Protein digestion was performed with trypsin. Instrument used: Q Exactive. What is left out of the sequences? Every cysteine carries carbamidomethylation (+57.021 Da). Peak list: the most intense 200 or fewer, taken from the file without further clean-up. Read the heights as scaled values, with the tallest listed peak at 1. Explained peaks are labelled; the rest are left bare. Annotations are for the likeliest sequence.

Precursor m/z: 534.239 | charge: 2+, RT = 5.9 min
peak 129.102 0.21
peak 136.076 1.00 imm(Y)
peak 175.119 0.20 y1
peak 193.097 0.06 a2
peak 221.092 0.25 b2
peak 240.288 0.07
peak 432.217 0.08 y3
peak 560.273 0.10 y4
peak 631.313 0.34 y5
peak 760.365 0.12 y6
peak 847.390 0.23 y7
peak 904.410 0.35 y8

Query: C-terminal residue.
Arginine, symbol R.

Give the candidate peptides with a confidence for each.
YGSEAQQER (0.99)

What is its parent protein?
Acyl-CoA dehydrogenase family protein (MXAN_5895, Q1CZZ1), residues 117 to 125.

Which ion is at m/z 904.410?
The m/z 904.410 peak is y8, meaning the last 8 residues (GSEAQQER), charge 1+.

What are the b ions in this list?
b2.